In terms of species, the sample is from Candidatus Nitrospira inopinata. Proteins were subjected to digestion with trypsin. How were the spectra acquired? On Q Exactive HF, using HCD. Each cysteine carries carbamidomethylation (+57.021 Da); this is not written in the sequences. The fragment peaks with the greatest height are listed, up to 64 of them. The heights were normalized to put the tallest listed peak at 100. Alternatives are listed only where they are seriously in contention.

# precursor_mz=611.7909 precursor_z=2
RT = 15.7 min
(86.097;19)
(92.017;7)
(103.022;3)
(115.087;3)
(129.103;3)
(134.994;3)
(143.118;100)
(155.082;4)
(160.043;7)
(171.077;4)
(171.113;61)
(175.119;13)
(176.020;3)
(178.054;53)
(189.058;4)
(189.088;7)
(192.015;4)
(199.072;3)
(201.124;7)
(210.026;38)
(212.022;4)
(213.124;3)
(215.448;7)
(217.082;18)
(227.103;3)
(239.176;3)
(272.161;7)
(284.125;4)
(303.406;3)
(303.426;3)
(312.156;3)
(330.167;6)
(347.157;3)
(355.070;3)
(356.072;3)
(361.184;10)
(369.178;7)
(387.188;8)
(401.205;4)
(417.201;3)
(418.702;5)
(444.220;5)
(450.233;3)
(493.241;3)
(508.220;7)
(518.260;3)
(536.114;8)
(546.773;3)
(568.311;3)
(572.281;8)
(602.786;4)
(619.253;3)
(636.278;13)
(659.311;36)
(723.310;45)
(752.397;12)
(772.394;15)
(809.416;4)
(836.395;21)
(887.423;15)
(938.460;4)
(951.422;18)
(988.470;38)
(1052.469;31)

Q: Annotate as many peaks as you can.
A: y1 +R at 175.119, y3 +GE at 361.184, y4 +M[Oxidation] at 508.220, y5 +Q at 636.278, y6 +S at 723.310, y7 +L at 836.395, y7^2+ at 418.702, y8 +D at 951.422, y9 +T at 1052.469, b2 +AV at 171.113, b3 +T at 272.161, b4 +D at 387.188, y4-CH4SO at 444.220, y5-CH4SO at 572.281, y5-NH3 at 619.253, y6-CH4SO at 659.311, y7-CH4SO at 772.394, y8-CH4SO at 887.423, y9-CH4SO at 988.470, b4-H2O at 369.178, a2 at 143.118, parent-H2O^2+ at 602.786, internal TD-CO at 189.088, internal TD-H2O at 199.072, internal VT at 201.124, internal TD at 217.082, internal TDL-H2O at 312.156, internal TDL at 330.167, internal TDLS at 417.201, immonium L/I at 86.097

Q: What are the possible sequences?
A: AVTDLSQM[Oxidation]GER
Certainty: 99%

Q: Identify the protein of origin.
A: Ribonuclease PH (rph, A0A0S4KVY6), residues 107 to 117.